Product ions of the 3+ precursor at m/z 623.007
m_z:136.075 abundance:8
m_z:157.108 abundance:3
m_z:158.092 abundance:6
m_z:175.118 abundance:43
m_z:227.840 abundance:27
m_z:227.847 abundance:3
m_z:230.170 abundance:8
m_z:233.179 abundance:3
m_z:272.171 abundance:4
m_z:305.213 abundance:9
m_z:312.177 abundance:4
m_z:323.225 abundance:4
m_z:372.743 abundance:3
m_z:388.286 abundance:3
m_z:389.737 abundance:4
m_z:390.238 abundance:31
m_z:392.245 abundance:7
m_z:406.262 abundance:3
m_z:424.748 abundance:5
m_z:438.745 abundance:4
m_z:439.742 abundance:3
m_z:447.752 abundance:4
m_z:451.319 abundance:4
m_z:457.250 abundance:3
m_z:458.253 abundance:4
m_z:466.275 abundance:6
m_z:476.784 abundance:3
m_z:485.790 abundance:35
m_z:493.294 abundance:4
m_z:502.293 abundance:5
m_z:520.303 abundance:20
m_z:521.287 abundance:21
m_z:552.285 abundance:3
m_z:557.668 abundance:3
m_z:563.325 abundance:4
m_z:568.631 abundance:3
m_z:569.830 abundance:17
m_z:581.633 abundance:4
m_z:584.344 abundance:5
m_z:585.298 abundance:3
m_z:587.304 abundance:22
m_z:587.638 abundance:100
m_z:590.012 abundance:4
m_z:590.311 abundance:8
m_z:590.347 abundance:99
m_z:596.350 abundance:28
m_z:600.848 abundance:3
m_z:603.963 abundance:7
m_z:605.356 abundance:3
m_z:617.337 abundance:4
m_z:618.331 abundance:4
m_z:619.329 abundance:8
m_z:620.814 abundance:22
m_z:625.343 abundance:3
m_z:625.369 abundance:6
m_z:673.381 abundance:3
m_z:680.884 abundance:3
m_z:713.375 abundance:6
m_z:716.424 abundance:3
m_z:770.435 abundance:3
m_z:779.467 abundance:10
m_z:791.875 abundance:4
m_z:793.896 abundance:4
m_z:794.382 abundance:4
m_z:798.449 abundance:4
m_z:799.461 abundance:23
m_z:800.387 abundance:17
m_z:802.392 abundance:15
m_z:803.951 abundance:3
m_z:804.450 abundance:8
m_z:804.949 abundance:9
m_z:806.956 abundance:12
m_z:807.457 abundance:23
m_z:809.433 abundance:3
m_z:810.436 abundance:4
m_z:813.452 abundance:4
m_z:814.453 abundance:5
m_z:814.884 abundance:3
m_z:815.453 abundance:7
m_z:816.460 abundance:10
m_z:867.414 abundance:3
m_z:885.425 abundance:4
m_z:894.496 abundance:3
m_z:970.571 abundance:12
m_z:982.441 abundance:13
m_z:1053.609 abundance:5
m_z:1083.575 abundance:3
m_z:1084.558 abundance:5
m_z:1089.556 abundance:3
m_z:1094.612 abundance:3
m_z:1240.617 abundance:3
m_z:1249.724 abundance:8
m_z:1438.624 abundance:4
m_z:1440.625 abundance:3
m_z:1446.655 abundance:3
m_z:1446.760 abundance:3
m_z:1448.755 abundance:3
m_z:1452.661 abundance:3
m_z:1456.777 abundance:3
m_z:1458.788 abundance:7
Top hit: [+304.2071]-SQPVT[+79.9663]PEK[+304.2071]HR
Reliability: near certain
PTMs: a TMTpro tag on the N-terminus, phosphorylation on T5 and a TMTpro tag on K8
Molecular formula: C66[13C]14H134N19[15N]4O25P
Theoretical neutral mass: 1866.0010 Da
Intensity explained: 31%
Bond coverage: 7 of 9
Protein: Telomeric repeat-binding factor 1 (TERF1, P54274)
Residues: 367-376
Organism: Homo sapiens
Interpreted peaks:
m/z 157.11: y1-H2O
m/z 158.09: y1-NH3
m/z 175.12: y1
m/z 305.21: tag ion
m/z 312.18: y2
m/z 372.74: y3++
m/z 392.25: b1
m/z 476.78: y5-H2O++
m/z 485.79: y5++
m/z 502.29: b2-H2O
m/z 520.30: b2
m/z 590.35: prec-H3PO4+++
m/z 625.37: y8-H3PO4++
m/z 716.42: b4
m/z 799.46: b5-H3PO4
m/z 970.57: y5
m/z 1053.61: y6-H3PO4
m/z 1249.72: y8-H3PO4

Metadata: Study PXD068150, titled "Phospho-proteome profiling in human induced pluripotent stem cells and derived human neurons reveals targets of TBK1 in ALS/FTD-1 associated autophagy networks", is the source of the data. Species of origin: Homo sapiens. The sample: method: TMTpro 18-plex, Orbitrap HCD MS2. The proteins had been digested by trypsin. MS2 fragmentation method: HCD.